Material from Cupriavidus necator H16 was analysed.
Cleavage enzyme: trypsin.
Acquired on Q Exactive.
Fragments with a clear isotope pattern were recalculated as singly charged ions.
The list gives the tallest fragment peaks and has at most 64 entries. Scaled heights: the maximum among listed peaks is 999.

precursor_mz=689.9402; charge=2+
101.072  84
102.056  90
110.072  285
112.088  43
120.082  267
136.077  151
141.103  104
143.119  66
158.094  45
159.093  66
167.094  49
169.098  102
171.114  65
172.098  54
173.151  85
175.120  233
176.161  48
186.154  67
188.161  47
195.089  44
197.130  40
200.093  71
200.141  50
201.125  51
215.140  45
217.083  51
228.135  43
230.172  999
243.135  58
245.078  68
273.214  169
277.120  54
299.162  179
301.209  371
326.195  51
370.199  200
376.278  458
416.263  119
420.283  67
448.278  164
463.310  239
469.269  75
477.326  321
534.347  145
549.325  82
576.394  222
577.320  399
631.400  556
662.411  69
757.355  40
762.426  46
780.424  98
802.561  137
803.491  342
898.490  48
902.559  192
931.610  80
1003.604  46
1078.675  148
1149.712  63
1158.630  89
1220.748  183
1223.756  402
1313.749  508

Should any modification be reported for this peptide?
Yes, specifically a TMT 6/10/11-plex tag on the N-terminus and a TMT 6/10/11-plex tag on K8.

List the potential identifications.
[TMT6plex]-AFELLVTK[TMT6plex], probability 99%

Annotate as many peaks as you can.
376.278  y1 +K[TMT6plex]
477.326  y2 +T
576.394  y3 +V
802.561  y5 +LL
931.610  y6 +E
1078.675  y7 +F
301.209  b1 +[TMT6plex]-A
448.278  b2 +F
577.320  b3 +E
803.491  b5 +LL
902.559  b6 +V
1003.604  b7 +T
273.214  a1
420.283  a2
549.325  a3
102.056  imm E
120.082  imm F
230.172  whole tag

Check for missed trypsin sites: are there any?
Missed sites: 0.

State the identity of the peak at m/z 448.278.
At m/z 448.278 the ion is b2, which denotes the first 2 residues (AF), charge 1+.

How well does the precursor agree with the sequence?
The calculated m/z is 689.9391, so the error is +1.5 ppm.

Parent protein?
RNA polymerase sigma factor (rpoE1, Q0K8M5), residues 21 to 28.